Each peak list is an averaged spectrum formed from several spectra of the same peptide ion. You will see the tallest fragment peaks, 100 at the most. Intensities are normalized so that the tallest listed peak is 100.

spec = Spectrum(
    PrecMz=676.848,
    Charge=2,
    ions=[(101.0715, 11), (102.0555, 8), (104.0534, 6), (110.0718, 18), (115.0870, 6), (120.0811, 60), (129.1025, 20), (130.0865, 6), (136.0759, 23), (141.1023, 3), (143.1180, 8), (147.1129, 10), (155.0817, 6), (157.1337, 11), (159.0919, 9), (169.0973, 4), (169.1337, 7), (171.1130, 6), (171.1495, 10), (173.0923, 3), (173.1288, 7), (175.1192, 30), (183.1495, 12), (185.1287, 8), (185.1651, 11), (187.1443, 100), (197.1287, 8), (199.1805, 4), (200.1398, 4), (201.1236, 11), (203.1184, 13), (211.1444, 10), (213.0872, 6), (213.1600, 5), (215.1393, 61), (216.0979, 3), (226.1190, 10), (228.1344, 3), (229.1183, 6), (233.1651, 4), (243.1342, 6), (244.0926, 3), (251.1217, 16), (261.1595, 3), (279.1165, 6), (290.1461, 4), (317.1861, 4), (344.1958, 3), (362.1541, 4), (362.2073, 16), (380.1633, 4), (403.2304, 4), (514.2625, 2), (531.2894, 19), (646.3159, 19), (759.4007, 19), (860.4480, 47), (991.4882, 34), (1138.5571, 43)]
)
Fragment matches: 175.1192: y(1) | 290.1461: y(2) | 403.2304: y(3) | 531.2894: y(4) | 646.3159: y(5) | 759.4007: y(6) | 860.4480: y(7) | 991.4882: y(8) | 1138.5571: y(9) | 215.1393: b(2) | 362.2073: b(3) | 514.2625: y(4)-NH3 | 197.1287: b(2)-H2O | 344.1958: b(3)-H2O | 187.1443: a(2) | 201.1236: int. LD-CO | 216.0979: int. DQ-CO | 229.1183: int. LD | 233.1651: int. LF-CO | 244.0926: int. DQ | 251.1217: int. FM-CO | 261.1595: int. LF | 279.1165: int. FM | 362.1541: int. FMT-H2O | 380.1633: int. FMT | 101.0715: imm. Q | 104.0534: imm. M | 120.0811: imm. F
Proposed peptides:
1) TLFMTLDQLDR, near certain
Share of listed intensity explained: 68%
Bond coverage: 9 of 10
Species: Escherichia coli
Order not shown by the fragments: T1-L2

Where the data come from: Sampled organism(s): Escherichia coli. Fragmentation mode: HCD.